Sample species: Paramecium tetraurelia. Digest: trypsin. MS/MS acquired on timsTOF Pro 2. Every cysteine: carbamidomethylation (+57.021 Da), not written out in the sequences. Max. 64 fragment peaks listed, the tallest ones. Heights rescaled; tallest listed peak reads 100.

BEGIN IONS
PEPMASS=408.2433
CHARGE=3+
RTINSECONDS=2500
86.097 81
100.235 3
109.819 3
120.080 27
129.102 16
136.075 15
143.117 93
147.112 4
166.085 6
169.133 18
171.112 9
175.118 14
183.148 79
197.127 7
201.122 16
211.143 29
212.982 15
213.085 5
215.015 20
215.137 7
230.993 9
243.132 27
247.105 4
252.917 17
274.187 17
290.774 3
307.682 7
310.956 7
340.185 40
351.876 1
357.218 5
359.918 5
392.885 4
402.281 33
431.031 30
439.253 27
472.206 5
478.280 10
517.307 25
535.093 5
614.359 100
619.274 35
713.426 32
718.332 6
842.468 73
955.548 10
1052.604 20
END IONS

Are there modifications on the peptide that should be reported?
None.

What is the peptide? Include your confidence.
#1 GIPIEVPDKVR | 99%

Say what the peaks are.
614.359 = y(5), 143.117 = a(2), 86.097 = immonium L/I, 183.148 = internal-IP-CO, 842.468 = y(7), 340.185 = internal-PIE, 402.281 = y(3), 713.426 = y(6), 211.143 = internal-IP, 243.132 = internal-IE, 439.253 = internal-PIEV, 517.307 = y(4), 1052.604 = y(9), 169.133 = internal-VP-CO, 274.187 = y(2), 175.118 = y(1), 955.548 = y(8), 478.280 = y(8)^2, 171.112 = b(2), 197.127 = internal-VP, 215.137 = internal-IE-CO, 307.682 = y(5)^2, 357.218 = y(6)^2, 213.085 = internal-PD

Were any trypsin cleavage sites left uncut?
Cleavage did not occur after K9; the total is 1.

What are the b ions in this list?
b2.

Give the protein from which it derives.
40S ribosomal protein S3 (GSPATT00020144001, A0DTU4), residues 201 to 211 (not unique: other genes encoding it, 1).